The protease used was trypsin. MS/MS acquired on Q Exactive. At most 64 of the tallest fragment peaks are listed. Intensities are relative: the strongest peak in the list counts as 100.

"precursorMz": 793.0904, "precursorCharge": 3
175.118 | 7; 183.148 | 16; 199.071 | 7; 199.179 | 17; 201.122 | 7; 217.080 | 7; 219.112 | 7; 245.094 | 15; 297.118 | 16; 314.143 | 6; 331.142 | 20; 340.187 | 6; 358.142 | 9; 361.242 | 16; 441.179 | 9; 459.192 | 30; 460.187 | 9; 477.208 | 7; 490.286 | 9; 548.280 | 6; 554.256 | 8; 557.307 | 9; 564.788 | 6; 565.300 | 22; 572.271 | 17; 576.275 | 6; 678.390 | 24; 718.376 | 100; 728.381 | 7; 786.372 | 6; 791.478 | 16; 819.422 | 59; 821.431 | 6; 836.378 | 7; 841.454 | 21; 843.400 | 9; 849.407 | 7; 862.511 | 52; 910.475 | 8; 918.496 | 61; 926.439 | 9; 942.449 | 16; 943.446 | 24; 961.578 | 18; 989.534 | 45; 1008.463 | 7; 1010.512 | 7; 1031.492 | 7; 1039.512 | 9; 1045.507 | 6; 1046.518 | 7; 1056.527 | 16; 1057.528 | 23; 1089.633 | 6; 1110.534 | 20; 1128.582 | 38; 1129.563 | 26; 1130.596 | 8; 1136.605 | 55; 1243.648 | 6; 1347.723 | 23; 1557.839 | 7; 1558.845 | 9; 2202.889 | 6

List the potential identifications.
LLC(cam)GLGAGVSEAIFAVTPMETLK (confidence 99%)

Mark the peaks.
y6 at 718.376 | y8 at 918.496 | y7 at 819.422 | y10 at 1136.605 | y9 at 989.534 | b12 at 1128.582 | int. TPME at 459.192 | b11 at 1057.528 | b9 at 841.454 | int. LC(cam)G at 331.142 | a2 at 199.179 | int. PMETL at 572.271 | y3 at 361.242 | y4 at 490.286 | int. PME at 358.142 | b11-H2O at 1039.512 | b16 at 1558.845 | b5 at 557.307 | b10-H2O at 910.475 | int. SE at 217.080 | int. SE-H2O at 199.071 | int. VT at 201.122 | int. FA at 219.112

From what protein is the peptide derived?
Citrate transport protein (MEDL_48288, A0A8S3TWG4), residues 99 to 121 (shared; other genes: 1).

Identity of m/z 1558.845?
m/z 1558.845 is identified as b16, representing the first 16 residues (LLCGLGAGVSEAIFAV), charge 1+.

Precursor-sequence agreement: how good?
The m/z should be 793.0884 in theory, so the error is +2.6 ppm.

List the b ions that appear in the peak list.
b5, b9, b11, b12 and b16.